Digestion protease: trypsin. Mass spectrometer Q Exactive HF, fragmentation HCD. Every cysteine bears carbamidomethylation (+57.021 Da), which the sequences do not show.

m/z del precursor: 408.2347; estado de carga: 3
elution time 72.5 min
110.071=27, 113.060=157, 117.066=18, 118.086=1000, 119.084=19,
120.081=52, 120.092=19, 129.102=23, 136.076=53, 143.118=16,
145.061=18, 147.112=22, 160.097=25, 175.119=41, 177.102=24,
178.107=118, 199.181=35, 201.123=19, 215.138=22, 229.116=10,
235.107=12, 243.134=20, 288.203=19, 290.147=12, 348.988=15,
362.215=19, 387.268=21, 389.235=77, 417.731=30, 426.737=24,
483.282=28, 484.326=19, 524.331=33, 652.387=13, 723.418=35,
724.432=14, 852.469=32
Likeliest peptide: SGLIEAQHVLR
Conf.: 0.99
Elemental formula: C53H91N17O16; Theoretical neutral mass: 1221.6830 Da; Bonds covered: 9 of 10; Measured neutral mass: 1221.682 Da
Peaks accounted for: 175.119 [y1], 723.418 [y6], 524.331 [y4], 852.469 [y7], 417.731 [y7-H2O^2], 483.282 [y8^2], 110.071 [imm H], 426.737 [y7^2], 387.268 [y3], 288.203 [y2], 362.215 [y6^2], 117.066 [a2], 145.061 [b2], 652.387 [y5]